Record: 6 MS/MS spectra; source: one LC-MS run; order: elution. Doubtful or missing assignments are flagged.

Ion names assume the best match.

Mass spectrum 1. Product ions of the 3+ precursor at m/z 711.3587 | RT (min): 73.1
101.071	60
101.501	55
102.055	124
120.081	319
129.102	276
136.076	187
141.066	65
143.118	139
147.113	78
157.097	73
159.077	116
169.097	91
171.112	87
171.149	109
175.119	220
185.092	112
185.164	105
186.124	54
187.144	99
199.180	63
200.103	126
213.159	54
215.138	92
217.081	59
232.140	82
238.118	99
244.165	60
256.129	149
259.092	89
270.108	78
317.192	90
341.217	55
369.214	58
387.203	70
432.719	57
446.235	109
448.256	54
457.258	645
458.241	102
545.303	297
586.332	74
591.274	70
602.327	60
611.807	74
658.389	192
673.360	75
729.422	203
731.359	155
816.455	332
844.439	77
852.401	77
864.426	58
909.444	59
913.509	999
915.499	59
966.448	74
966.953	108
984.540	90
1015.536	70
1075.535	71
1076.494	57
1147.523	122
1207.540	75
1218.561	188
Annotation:
- y(1), 175.119
- y(3), 317.192
- y(4), 446.235
- y(5), 545.303
- y(6), 658.389
- y(7), 729.422
- y(8), 816.455
- y(9), 913.509
- y(9)(2+), 457.258
- y(10), 984.540
- b(2), 159.077
- b(10), 1076.494
- b(11), 1147.523
- b(12), 1218.561
- y(9)-H2O(2+), 448.256
- b(2)-H2O, 141.066
- b(3)-H2O, 270.108
- int PS-CO, 157.097
- int PA, 169.097
- int PS, 185.092
- int IV-CO, 185.164
- int IV, 213.159
- int SE, 217.081
- int APS-H2O, 238.118
- int APS, 256.129
- int EE, 259.092
- int PSAI, 369.214
- int PAFA, 387.203
- int PAFAA, 458.241
- imm. E, 102.055
- imm. F, 120.081
Candidate: ASEEESKPAFAAPSAIVEAAR via the M+1 peak, 99%

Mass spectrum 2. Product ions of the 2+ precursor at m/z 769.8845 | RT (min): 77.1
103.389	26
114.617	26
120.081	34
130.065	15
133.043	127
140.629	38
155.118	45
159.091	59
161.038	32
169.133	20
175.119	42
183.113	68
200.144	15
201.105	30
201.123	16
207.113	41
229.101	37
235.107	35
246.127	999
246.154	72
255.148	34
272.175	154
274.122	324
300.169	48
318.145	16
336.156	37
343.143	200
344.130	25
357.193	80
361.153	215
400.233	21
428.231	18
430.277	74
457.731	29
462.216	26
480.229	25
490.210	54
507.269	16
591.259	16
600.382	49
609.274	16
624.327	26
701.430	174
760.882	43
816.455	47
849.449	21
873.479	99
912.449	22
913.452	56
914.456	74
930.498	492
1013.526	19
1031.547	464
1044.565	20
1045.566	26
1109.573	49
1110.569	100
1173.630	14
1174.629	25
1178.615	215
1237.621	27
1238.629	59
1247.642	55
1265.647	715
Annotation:
- y(1), 175.119
- y(2), 246.154
- y(4), 430.277
- y(6), 600.382
- y(7), 701.430
- y(8), 816.455
- y(9), 873.479
- y(10), 930.498
- y(11), 1031.547
- y(12), 1178.615
- y(13), 1265.647
- b(2), 274.122
- b(3), 361.153
- b(5), 609.274
- y(11)-H2O(2+), 507.269
- y(13)-H2O, 1247.642
- y(13)-H2O(2+), 624.327
- b(3)-H2O, 343.143
- b(4)-H2O, 490.210
- b(5)-H2O, 591.259
- a(1), 133.043
- a(2), 246.127
- prec-H2O(2+), 760.882
- int IS-H2O, 183.113
- int IS, 201.123
- int SF-CO, 207.113
- int SF, 235.107
- int SFT-H2O, 318.145
- int SFT, 336.156
- imm. F, 120.081
Candidate: C(cam)ISFTGGDTGIAIAR, 99%

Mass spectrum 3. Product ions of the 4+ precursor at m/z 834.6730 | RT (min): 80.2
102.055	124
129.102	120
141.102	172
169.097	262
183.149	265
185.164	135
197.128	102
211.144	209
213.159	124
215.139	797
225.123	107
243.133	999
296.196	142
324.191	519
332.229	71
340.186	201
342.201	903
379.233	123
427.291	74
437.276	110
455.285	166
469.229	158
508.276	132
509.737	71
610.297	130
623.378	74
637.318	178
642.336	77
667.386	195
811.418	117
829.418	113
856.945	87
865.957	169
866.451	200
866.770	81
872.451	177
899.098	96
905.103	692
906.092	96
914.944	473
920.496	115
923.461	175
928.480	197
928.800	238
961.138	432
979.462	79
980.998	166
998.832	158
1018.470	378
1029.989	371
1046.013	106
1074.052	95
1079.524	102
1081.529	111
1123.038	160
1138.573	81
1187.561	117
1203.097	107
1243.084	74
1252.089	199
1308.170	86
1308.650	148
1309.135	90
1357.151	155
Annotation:
- y(3), 332.229
- y(6), 667.386
- y(9), 1018.470
- y(9)(2+), 509.737
- y(16)(2+), 914.944
- y(16)(3+), 610.297
- y(17)(2+), 979.462
- y(18)(2+), 1029.989
- y(19)(2+), 1079.524
- y(20)(2+), 1123.038
- y(21)(2+), 1187.561
- y(22)(2+), 1252.089
- y(24)(2+), 1357.151
- y(24)(3+), 905.103
- y(26)(3+), 961.138
- y(27)(3+), 998.832
- b(2), 243.133
- b(3), 342.201
- b(4), 455.285
- b(6), 623.378
- y(1)-H2O, 129.102
- y(9)-H3PO4, 920.496
- y(16)-H3PO4(2+), 865.957
- y(18)-H3PO4(2+), 980.998
- y(20)-H3PO4(2+), 1074.052
- y(21)-H3PO4(2+), 1138.573
- y(22)-H3PO4(2+), 1203.097
- y(22)-H2O(2+), 1243.084
- y(24)-H3PO4(2+), 1308.170
- b(2)-H2O, 225.123
- b(3)-H2O, 324.191
- b(4)-H2O, 437.276
- a(1), 102.055
- a(2), 215.139
- a(4), 427.291
- int PA-CO, 141.102
- int PA, 169.097
- int LP-CO, 183.149
- int IV-CO, 185.164
- int VP, 197.128
- int LP, 211.144
- int IV, 213.159
- int PIE, 340.186
- int LPAP, 379.233
- int PIEE, 469.229
- int PAPIE, 508.276
- int PAPIEE, 637.318
- y(16)-H3PO4(2+) iso1, 866.451
Candidate: EIVLPAPIEESVTEPEVEKEVPSS(ph)PTHGKK, 80%; or EIVLPAPIEESVTEPEVEKEVPS(ph)SPTHGKK, 15%

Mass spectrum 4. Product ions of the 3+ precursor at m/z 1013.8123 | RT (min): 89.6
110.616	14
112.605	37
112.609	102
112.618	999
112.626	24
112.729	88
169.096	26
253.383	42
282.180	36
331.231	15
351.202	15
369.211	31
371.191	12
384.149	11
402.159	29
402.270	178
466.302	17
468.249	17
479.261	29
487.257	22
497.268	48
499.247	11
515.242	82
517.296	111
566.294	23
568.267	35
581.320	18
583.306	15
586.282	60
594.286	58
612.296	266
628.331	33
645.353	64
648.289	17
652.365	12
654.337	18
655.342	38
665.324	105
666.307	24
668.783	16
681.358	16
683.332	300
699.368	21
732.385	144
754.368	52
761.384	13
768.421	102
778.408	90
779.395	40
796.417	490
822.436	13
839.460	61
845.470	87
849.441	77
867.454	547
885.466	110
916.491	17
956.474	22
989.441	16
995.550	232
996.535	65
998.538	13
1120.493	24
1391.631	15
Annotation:
- y(4), 487.257
- y(8), 989.441
- y(9), 1120.493
- y(12), 1391.631
Candidate: FENTQC(cam)TVNNQIVVGTLMNLC(cam)DNPTR via the M+1 peak, 55%; or SC(cam)NASSETQRSASIHFDDGLRLVFGER, 10%; or something else, 35%

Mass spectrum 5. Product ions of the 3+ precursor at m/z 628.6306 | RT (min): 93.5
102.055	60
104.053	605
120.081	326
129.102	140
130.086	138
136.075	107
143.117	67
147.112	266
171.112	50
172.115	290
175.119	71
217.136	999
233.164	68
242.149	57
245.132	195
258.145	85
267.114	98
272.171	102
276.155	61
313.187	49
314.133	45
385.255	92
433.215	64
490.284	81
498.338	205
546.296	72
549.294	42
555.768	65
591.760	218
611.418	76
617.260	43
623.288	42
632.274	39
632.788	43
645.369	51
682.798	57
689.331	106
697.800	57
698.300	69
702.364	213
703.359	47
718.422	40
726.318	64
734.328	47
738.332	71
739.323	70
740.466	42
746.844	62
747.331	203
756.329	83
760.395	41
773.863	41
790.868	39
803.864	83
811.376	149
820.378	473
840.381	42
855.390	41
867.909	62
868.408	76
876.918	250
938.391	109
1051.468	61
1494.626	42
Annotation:
- y(1), 147.112
- y(2), 276.155
- y(4), 490.284
- y(6), 702.364
- y(11)(2+), 632.788
- y(12)(2+), 689.331
- y(13)(2+), 746.844
- y(14)(2+), 820.378
- y(15)(2+), 876.918
- b(2), 245.132
- y(1)-H2O, 129.102
- y(1)-NH3, 130.086
- y(2)-H2O, 258.145
- y(13)-NH3(2+), 738.332
- y(14)-H2O(2+), 811.376
- y(15)-H2O(2+), 867.909
- y(15)-NH3(2+), 868.408
- a(2), 217.136
- int LQ, 242.149
- int LQA, 313.187
- int PDT, 314.133
- imm. E, 102.055
- imm. M, 104.053
- imm. F, 120.081
Candidate: MLFDILQAPDPDTLEK with a calcium ion in place of two protons (+37.947 Da) (unlocalised), 90%

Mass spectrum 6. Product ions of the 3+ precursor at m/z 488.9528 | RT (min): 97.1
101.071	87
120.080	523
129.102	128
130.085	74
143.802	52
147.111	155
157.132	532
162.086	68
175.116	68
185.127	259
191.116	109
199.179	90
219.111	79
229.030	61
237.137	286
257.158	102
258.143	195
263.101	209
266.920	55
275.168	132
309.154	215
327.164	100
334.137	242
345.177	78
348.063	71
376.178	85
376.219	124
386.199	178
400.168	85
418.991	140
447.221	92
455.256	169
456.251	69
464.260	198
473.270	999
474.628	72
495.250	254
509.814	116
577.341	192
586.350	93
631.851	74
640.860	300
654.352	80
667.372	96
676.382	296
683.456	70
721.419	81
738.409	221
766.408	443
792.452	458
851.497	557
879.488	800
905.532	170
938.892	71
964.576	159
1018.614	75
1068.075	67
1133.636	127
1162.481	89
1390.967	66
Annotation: no ion series assigned
Candidate: not identified

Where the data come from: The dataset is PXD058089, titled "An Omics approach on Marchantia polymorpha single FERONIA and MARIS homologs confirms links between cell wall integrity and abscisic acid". Organism: Marchantia polymorpha. Sample details: run type: fraction series; material: thallus with rhizoids; pooled conditions: Tak-1, Tak-2, Mpfer-1, Mpmri-1; extract: strong cation exchange fractionation; fraction: SCX fraction 7. Proteins were digested with trypsin. Mass spectrometer Q Exactive Plus, fragmentation HCD.